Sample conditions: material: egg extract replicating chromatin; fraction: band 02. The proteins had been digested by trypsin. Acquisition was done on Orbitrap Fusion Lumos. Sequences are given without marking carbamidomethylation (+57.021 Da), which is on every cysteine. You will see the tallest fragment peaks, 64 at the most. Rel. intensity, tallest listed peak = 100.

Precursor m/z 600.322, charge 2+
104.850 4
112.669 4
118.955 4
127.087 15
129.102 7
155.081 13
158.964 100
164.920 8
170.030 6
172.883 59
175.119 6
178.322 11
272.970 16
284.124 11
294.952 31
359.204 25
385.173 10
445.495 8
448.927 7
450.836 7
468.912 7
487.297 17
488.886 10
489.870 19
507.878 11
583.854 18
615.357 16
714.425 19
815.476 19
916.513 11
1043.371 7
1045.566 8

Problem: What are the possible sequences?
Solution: GPETTVQKPSR (almost certain)

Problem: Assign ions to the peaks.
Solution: y3 = 359.204; y7 = 815.476; y6 = 714.425; y4 = 487.297; y5 = 615.357; a2 = 127.087; b2 = 155.081; b3 = 284.124; y8 = 916.513; b4 = 385.173; y9 = 1045.566; y1 = 175.119

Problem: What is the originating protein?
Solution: LOW QUALITY PROTEIN: E3 SUMO-protein ligase RanBP2 (ranbp2.S, A0A8J0UNV9), residues 2391 to 2401; number of other genes with the same peptide: 1.

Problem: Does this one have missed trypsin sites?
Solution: Missed cleavages: none.